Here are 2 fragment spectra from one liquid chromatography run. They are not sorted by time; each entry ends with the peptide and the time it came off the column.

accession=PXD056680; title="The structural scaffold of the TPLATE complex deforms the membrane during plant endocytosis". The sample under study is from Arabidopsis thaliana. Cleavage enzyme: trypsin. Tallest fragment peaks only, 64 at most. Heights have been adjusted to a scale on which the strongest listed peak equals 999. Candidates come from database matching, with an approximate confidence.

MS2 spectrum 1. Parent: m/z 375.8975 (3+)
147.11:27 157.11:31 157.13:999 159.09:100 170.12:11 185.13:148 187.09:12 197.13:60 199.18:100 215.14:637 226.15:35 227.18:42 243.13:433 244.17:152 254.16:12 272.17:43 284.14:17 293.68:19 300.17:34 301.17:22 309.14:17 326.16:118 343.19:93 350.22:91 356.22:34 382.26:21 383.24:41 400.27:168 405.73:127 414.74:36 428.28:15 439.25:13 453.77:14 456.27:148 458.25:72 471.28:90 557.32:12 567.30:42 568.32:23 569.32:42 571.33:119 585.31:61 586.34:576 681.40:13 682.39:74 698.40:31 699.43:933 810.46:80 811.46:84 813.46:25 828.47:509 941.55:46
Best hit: AILELWRPK
Confidence: confident, 99%
Fragment annotation:
  147.11 y1
  157.13 a2
  159.09 immonium W
  185.13 b2
  199.18 internal-IL-CO
  215.14 internal-LE-CO
  226.15 y2-H2O
  227.18 internal-IL
  243.13 internal-LE
  244.17 y2
  254.16 internal-RP
  272.17 internal-LW-CO
  293.68 y4++
  300.17 internal-LW
  343.19 internal-WR
  350.22 y5++
  356.22 internal-ILE
  382.26 y3-H2O
  383.24 y3-NH3
  400.27 y3
  405.73 y6-H2O++
  414.74 y6++
  456.27 internal-LWR
  471.28 y7++
  569.32 y4-NH3
  585.31 internal-ELWR
  586.34 y4
  699.43 y5
  810.46 y6-H2O
  828.47 y6
  941.55 y7
RT (min): 61.6

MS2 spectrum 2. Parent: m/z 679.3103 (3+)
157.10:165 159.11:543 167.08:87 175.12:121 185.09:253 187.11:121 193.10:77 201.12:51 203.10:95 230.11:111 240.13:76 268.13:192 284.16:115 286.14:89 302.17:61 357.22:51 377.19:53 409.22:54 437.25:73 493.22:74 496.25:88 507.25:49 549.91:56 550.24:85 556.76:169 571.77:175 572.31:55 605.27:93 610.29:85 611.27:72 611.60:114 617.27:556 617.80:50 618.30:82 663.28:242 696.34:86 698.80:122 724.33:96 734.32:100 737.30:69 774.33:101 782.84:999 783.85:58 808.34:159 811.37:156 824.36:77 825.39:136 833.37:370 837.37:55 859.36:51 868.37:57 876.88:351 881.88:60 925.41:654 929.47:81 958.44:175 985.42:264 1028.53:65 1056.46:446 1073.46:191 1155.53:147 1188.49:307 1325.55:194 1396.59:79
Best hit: SVPSTPAAHDDFSNNSFSR
Confidence: confident, 99%
Fragment annotation:
  157.10 internal-PS-CO
  159.11 a2
  167.08 internal-PS-H2O
  175.12 y1
  185.09 internal-PS
  187.11 b2
  240.13 internal-PAA
  268.13 internal-PST-H2O
  284.16 b3
  286.14 internal-PST
  377.19 internal-PAAH
  409.22 y3
  496.25 y4
  610.29 y5
  617.27 y17+++
  663.28 y11++
  698.80 y12++
  724.33 y6
  734.32 y13++
  774.33 y14-NH3++
  782.84 y14++
  811.37 y7
  824.36 y15-H2O++
  833.37 y15++
  868.37 y16-NH3++
  876.88 y16++
  925.41 y17++
  958.44 y8
  1073.46 y9
  1188.49 y10
  1325.55 y11
  1396.59 y12
RT (min): 35.3